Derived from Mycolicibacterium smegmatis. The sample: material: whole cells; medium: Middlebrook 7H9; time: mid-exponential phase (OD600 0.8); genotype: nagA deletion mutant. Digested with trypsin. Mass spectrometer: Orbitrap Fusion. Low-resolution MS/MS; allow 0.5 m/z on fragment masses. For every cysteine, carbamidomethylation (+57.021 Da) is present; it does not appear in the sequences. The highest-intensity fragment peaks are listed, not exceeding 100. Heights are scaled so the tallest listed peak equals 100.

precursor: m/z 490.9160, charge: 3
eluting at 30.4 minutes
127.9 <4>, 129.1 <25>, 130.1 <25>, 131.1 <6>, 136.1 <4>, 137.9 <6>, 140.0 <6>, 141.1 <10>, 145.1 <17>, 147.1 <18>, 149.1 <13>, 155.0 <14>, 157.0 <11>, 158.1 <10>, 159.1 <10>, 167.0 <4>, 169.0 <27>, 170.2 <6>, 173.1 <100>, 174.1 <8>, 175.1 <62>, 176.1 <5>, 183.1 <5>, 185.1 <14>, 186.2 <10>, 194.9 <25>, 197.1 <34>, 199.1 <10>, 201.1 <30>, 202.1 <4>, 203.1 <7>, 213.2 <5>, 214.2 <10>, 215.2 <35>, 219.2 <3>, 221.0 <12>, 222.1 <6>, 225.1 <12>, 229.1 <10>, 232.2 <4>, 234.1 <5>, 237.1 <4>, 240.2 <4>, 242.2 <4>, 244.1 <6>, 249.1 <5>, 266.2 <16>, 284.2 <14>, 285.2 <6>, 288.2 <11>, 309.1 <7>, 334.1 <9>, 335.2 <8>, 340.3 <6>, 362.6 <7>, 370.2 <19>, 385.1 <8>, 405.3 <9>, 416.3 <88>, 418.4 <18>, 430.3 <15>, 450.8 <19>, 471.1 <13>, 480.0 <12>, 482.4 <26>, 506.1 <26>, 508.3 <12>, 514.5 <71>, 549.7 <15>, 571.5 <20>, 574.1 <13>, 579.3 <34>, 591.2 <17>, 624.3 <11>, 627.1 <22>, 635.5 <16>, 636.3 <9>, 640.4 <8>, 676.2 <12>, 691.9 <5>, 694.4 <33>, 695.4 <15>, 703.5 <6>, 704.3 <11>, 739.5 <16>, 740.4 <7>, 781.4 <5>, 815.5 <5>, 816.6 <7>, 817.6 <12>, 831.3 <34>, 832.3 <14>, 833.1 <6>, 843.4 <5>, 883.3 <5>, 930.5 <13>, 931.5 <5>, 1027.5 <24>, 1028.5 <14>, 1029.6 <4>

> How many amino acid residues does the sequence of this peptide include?
The peptide is 14 residues long.

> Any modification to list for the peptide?
The answer is no.

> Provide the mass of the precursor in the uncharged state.
1469.726 Da, the result of (m/z minus 1.00728) times 3.

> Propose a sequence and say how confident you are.
AETAAPVHDAGYLR
Confidence in the match: very strong, 99%

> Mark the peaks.
173.1	a2
416.3	y7^2+
514.5	y9^2+
175.1	y1
579.3	y5
831.3	y7
694.4	y6
201.1	b2
482.4	b10^2+
1027.5	y9
695.4	y6 M+1
832.3	y7 M+1
1028.5	y9 M+1
930.5	y8
508.3	y4
157.0	y1-H2O
288.2	y2
640.4	b7
931.5	y8 M+1
183.1	b2-H2O
136.1	imm Y

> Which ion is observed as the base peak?
At m/z 173.1 the ion is a2, which denotes the first 2 residues (AE), charge 1+, minus CO.